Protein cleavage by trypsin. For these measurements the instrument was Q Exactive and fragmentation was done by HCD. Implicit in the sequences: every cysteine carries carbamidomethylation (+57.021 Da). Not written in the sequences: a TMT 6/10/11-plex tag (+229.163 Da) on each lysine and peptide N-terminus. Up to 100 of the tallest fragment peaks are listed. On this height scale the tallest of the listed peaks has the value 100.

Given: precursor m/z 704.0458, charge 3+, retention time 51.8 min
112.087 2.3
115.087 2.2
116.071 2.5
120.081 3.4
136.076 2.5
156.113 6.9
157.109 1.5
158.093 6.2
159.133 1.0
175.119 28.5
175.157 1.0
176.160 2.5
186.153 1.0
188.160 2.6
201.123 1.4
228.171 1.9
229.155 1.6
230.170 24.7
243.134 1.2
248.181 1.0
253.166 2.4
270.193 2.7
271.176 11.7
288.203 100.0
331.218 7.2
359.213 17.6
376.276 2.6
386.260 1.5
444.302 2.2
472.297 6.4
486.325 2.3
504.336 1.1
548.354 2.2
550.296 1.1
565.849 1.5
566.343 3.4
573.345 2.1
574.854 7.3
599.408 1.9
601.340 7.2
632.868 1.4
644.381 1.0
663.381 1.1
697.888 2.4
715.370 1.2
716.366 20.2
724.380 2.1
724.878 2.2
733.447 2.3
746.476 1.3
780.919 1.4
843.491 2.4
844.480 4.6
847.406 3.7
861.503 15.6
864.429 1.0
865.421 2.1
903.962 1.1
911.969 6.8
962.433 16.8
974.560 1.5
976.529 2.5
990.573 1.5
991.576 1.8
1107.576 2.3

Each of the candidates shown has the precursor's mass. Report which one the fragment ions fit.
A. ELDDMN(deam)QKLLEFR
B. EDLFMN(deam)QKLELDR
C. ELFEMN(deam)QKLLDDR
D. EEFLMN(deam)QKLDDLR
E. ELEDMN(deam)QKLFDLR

Candidate E: ELEDMN(deam)QKLFDLR. Per candidate, the matched b and y ions number 3 for A, 4 for B, 3 for C, 4 for D and 15 for E.

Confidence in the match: 99%
Peak identities: 112.087 [immonium R-17], 120.081 [immonium F], 157.109 [y1-18], 158.093 [y1-17], 175.119 [y1], 230.170 [intact tag], 243.134 [LE internal], 270.193 [y2-18], 271.176 [y2-17], 288.203 [y2], 331.218 [a1], 359.213 [b1], 444.302 [a2], 472.297 [b2], 486.325 [QK internal], 550.296 [y4], 565.849 [y7-18^2+], 566.343 [y7-17^2+], 573.345 [a3], 574.854 [y7^2+], 599.408 [QKL internal], 601.340 [b3], 663.381 [y5], 697.888 [y9^2+], 715.370 [b8-18^2+], 716.366 [b4], 724.380 [b8^2+], 724.878 [b8^2+ iso1], 733.447 [KLFD internal], 746.476 [QKLF internal], 780.919 [b9^2+], 847.406 [b5], 911.969 [b11^2+], 962.433 [b6]